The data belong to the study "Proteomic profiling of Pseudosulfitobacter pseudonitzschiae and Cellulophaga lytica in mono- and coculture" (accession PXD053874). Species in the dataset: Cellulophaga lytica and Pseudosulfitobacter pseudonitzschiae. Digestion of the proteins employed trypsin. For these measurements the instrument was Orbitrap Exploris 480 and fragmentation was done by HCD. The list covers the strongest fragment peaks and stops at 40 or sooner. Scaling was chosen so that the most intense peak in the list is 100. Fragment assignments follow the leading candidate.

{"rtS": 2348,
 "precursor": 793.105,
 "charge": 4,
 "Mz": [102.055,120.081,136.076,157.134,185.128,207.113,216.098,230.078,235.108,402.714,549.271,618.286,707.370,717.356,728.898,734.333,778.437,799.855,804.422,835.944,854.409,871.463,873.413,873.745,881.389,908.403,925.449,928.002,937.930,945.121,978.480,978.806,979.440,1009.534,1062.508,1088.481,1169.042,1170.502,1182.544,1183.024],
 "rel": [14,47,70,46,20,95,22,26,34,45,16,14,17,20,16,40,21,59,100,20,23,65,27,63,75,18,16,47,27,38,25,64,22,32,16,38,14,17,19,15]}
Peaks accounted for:
y8: 854.409
y9 +A: 925.449
y10 +H: 1062.508
y13++ +FEE: 734.333
y14++ +M: 799.855
y15++ +Y: 881.389
y16++ +L: 937.930
y19++ +GDE: 1088.481
b2 +AL: 185.128
b6: 618.286
b7 +V: 717.356
a2: 157.134
imm. E: 102.055
imm. F: 120.081
imm. Y: 136.076
Assignment: ALGDFNVNYGDELYMFEEHAGDNHGNLK
Posterior probability: 90%
Formula: C139H197N37O47S | Bond coverage: 11 of 27 | Protein match: Metallophosphoesterase (Celly_1626, F0RAA6) | Protein positions: 542-569 | Taxon: Cellulophaga lytica | Neutral mass: 3168.391 Da